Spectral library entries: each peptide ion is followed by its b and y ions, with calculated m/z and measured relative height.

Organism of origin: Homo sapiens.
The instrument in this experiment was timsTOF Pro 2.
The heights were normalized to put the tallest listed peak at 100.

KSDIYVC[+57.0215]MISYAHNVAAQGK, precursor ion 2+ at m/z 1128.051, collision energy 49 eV
- peak_mz: 332.193 y: 100 ann: y3
- peak_mz: 403.230 y: 86 ann: y4
- peak_mz: 474.267 y: 30 ann: y5
- peak_mz: 607.309 y: 77 ann: b5
- peak_mz: 824.437 y: 23 ann: y8
- peak_mz: 895.474 y: 86 ann: y9
- peak_mz: 1110.532 y: 23 ann: b9
- peak_mz: 1145.570 y: 23 ann: y11
- peak_mz: 1360.628 y: 58 ann: b11

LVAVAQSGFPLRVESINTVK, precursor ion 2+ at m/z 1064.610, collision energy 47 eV
- peak_mz: 347.229 y: 13 ann: y3
- peak_mz: 383.265 y: 64 ann: b4
- peak_mz: 454.302 y: 79 ann: b5
- peak_mz: 461.272 y: 13 ann: y4
- peak_mz: 582.361 y: 41 ann: b6
- peak_mz: 661.388 y: 46 ann: y6
- peak_mz: 669.393 y: 100 ann: b7
- peak_mz: 1554.864 y: 61 ann: b15
- peak_mz: 1667.948 y: 28 ann: b16

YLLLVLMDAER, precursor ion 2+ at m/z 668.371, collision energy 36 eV
- peak_mz: 277.155 y: 35 ann: b2
- peak_mz: 375.199 y: 11 ann: y3
- peak_mz: 390.239 y: 33 ann: b3
- peak_mz: 490.226 y: 37 ann: y4
- peak_mz: 503.323 y: 17 ann: b4
- peak_mz: 602.391 y: 17 ann: b5
- peak_mz: 621.266 y: 23 ann: y5
- peak_mz: 715.475 y: 44 ann: b6
- peak_mz: 734.350 y: 100 ann: y6
- peak_mz: 833.419 y: 49 ann: y7
- peak_mz: 946.503 y: 39 ann: y8
- peak_mz: 961.543 y: 4 ann: b8
- peak_mz: 1059.587 y: 37 ann: y9
- peak_mz: 1172.671 y: 16 ann: y10

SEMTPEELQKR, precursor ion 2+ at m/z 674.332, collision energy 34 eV
- peak_mz: 303.214 y: 19 ann: y2
- peak_mz: 348.122 y: 58 ann: b3
- peak_mz: 431.272 y: 12 ann: y3
- peak_mz: 449.170 y: 17 ann: b4
- peak_mz: 544.357 y: 19 ann: y4
- peak_mz: 673.399 y: 18 ann: y5
- peak_mz: 802.442 y: 31 ann: y6
- peak_mz: 899.495 y: 100 ann: y7
- peak_mz: 1000.542 y: 20 ann: y8
- peak_mz: 1131.583 y: 5 ann: y9

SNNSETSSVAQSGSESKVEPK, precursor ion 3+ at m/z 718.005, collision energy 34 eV
- peak_mz: 373.208 y: 20 ann: y3
- peak_mz: 403.157 y: 63 ann: b4
- peak_mz: 524.269 y: 61 ann: y10(2+)
- peak_mz: 532.200 y: 62 ann: b5
- peak_mz: 588.299 y: 47 ann: y11(2+)
- peak_mz: 600.372 y: 21 ann: y5
- peak_mz: 623.817 y: 73 ann: y12(2+)
- peak_mz: 633.247 y: 23 ann: b6
- peak_mz: 673.352 y: 50 ann: y13(2+)
- peak_mz: 687.404 y: 26 ann: y6
- peak_mz: 716.868 y: 29 ann: y14(2+)
- peak_mz: 760.384 y: 24 ann: y15(2+)
- peak_mz: 810.907 y: 61 ann: y16(2+)
- peak_mz: 875.429 y: 53 ann: y17(2+)
- peak_mz: 903.478 y: 24 ann: y8
- peak_mz: 918.945 y: 32 ann: y18(2+)
- peak_mz: 960.500 y: 100 ann: y9
- peak_mz: 975.966 y: 57 ann: y19(2+)
- peak_mz: 1003.451 y: 53 ann: b20(2+)
- peak_mz: 1047.532 y: 24 ann: y10
- peak_mz: 1175.590 y: 13 ann: y11
- peak_mz: 1345.696 y: 21 ann: y13

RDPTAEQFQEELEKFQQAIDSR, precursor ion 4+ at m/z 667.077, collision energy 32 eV
- peak_mz: 262.151 y: 31 ann: y2
- peak_mz: 272.135 y: 56 ann: b2
- peak_mz: 369.188 y: 59 ann: b3
- peak_mz: 377.178 y: 74 ann: y3
- peak_mz: 399.691 y: 24 ann: b7(2+)
- peak_mz: 470.236 y: 90 ann: b4
- peak_mz: 473.225 y: 52 ann: b8(2+)
- peak_mz: 490.262 y: 11 ann: y4
- peak_mz: 541.273 y: 97 ann: b5
- peak_mz: 546.793 y: 51 ann: y9(2+)
- peak_mz: 561.299 y: 100 ann: y5
- peak_mz: 611.315 y: 32 ann: y10(2+)
- peak_mz: 667.857 y: 77 ann: y11(2+)
- peak_mz: 670.315 y: 68 ann: b6
- peak_mz: 689.358 y: 98 ann: y6
- peak_mz: 732.378 y: 11 ann: y12(2+)
- peak_mz: 796.899 y: 47 ann: y13(2+)
- peak_mz: 798.374 y: 43 ann: b7
- peak_mz: 817.416 y: 28 ann: y7
- peak_mz: 860.929 y: 48 ann: y14(2+)
- peak_mz: 934.463 y: 77 ann: y15(2+)
- peak_mz: 945.442 y: 50 ann: b8
- peak_mz: 964.485 y: 26 ann: y8
- peak_mz: 988.971 y: 27 ann: b16(2+)
- peak_mz: 1073.501 y: 41 ann: b9
- peak_mz: 1331.586 y: 11 ann: b11
- peak_mz: 1444.670 y: 61 ann: b12

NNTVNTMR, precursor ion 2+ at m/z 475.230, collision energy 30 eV
- peak_mz: 229.093 y: 20 ann: b2
- peak_mz: 407.207 y: 70 ann: y3
- peak_mz: 521.250 y: 100 ann: y4
- peak_mz: 620.318 y: 74 ann: y5
- peak_mz: 721.366 y: 64 ann: y6

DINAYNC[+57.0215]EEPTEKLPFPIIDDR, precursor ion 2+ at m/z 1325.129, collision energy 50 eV
- peak_mz: 290.146 y: 78 ann: y2
- peak_mz: 728.394 y: 41 ann: y6
- peak_mz: 875.462 y: 44 ann: y7
- peak_mz: 972.515 y: 100 ann: y8
- peak_mz: 1085.599 y: 68 ann: y9
- peak_mz: 1109.420 y: 19 ann: b9
- peak_mz: 1213.694 y: 36 ann: y10

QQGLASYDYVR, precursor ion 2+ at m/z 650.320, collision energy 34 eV
- peak_mz: 257.124 y: 37 ann: b2
- peak_mz: 314.146 y: 71 ann: b3
- peak_mz: 437.251 y: 97 ann: y3
- peak_mz: 552.278 y: 100 ann: y4
- peak_mz: 585.299 y: 69 ann: b6
- peak_mz: 715.341 y: 68 ann: y5
- peak_mz: 802.373 y: 97 ann: y6
- peak_mz: 873.410 y: 13 ann: y7
- peak_mz: 986.494 y: 18 ann: y8
- peak_mz: 1043.516 y: 62 ann: y9
- peak_mz: 1171.574 y: 28 ann: y10

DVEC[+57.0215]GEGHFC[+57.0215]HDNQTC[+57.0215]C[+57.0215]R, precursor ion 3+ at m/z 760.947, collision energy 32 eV
- peak_mz: 344.145 y: 67 ann: b3
- peak_mz: 625.727 y: 100 ann: y9(2+)
- peak_mz: 664.743 y: 59 ann: b11(2+)
- peak_mz: 690.240 y: 34 ann: b6
- peak_mz: 724.286 y: 51 ann: y5
- peak_mz: 796.301 y: 40 ann: y12(2+)
- peak_mz: 838.329 y: 57 ann: y6
- peak_mz: 969.348 y: 63 ann: y15(2+)
- peak_mz: 1033.870 y: 30 ann: y16(2+)

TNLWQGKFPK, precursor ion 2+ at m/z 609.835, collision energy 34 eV
- peak_mz: 216.098 y: 90 ann: b2
- peak_mz: 244.166 y: 14 ann: y2
- peak_mz: 329.182 y: 68 ann: b3
- peak_mz: 391.234 y: 74 ann: y3
- peak_mz: 515.261 y: 68 ann: b4
- peak_mz: 576.350 y: 100 ann: y5
- peak_mz: 704.409 y: 94 ann: y6
- peak_mz: 890.488 y: 32 ann: y7
- peak_mz: 975.505 y: 16 ann: b8
- peak_mz: 1003.572 y: 16 ann: y8

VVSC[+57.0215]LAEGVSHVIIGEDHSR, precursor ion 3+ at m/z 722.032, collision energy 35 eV
- peak_mz: 399.210 y: 28 ann: y3
- peak_mz: 514.237 y: 71 ann: y4
- peak_mz: 559.291 y: 65 ann: b5
- peak_mz: 581.802 y: 19 ann: y10(2+)
- peak_mz: 700.301 y: 100 ann: y6
- peak_mz: 813.385 y: 75 ann: y7
- peak_mz: 859.945 y: 14 ann: y16(2+)
- peak_mz: 926.469 y: 29 ann: y8
- peak_mz: 939.960 y: 41 ann: y17(2+)
- peak_mz: 983.476 y: 29 ann: y18(2+)
- peak_mz: 1025.537 y: 56 ann: y9
- peak_mz: 1033.010 y: 27 ann: y19(2+)
- peak_mz: 1238.620 y: 58 ann: b12
- peak_mz: 1249.628 y: 13 ann: y11

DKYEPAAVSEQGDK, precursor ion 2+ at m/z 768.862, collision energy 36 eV
- peak_mz: 244.129 y: 17 ann: b2
- peak_mz: 407.193 y: 57 ann: b3
- peak_mz: 536.235 y: 100 ann: b4
- peak_mz: 663.294 y: 30 ann: y6
- peak_mz: 762.363 y: 31 ann: y7
- peak_mz: 775.362 y: 14 ann: b7
- peak_mz: 833.400 y: 33 ann: y8
- peak_mz: 874.430 y: 13 ann: b8
- peak_mz: 904.437 y: 15 ann: y9
- peak_mz: 1001.490 y: 33 ann: y10
- peak_mz: 1130.532 y: 24 ann: y11
- peak_mz: 1293.596 y: 7 ann: y12
- peak_mz: 1390.612 y: 13 ann: b13

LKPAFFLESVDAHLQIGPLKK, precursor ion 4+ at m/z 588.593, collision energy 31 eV
- peak_mz: 275.208 y: 59 ann: y2
- peak_mz: 517.329 y: 100 ann: y9(2+)
- peak_mz: 542.366 y: 62 ann: y5
- peak_mz: 557.345 y: 13 ann: b5
- peak_mz: 655.450 y: 76 ann: y6
- peak_mz: 703.412 y: 54 ann: y13(2+)
- peak_mz: 704.413 y: 33 ann: b6
- peak_mz: 767.933 y: 68 ann: y14(2+)
- peak_mz: 783.509 y: 14 ann: y7
- peak_mz: 896.593 y: 15 ann: y8
- peak_mz: 946.540 y: 67 ann: b8
- peak_mz: 971.543 y: 16 ann: y17(2+)
- peak_mz: 1033.652 y: 49 ann: y9
- peak_mz: 1219.716 y: 30 ann: y11